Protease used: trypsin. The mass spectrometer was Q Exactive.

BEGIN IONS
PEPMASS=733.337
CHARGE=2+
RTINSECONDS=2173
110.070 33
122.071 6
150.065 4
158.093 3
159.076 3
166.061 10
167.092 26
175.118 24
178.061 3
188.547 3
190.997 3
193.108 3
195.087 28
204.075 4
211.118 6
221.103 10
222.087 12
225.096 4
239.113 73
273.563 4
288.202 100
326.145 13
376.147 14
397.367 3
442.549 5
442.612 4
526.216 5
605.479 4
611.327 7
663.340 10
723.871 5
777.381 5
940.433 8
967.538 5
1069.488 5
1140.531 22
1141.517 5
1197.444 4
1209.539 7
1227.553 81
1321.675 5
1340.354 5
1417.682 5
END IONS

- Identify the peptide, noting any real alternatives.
  THSAEYNPYDIR
Reliability: 99%

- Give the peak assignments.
  * 175.118 = y(1)
* 288.202 = y(2)
* 663.340 = y(5)
* 777.381 = y(6)
* 940.433 = y(7)
* 1069.488 = y(8)
* 1140.531 = y(9)
* 1227.553 = y(10)
* 239.113 = b(2)
* 326.145 = b(3)
* 526.216 = b(5)
* 158.093 = y(1)-NH3
* 1209.539 = y(10)-H2O
* 221.103 = b(2)-H2O
* 211.118 = a(2)
* 159.076 = SA internal
* 225.096 = HS internal
* 376.147 = PYD internal
* 110.070 = imm. H

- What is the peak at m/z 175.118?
  The ion y(1) gives the peak at m/z 175.118; it corresponds to the last residue (R), charge 1+.

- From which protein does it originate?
  PPM-type phosphatase domain-containing protein (HMPREF9195_01703, A0AA87NQ92, Treponema medium), residues 427 to 438.

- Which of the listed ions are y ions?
  y1, y2, y5, y6, y7, y8, y9 and y10.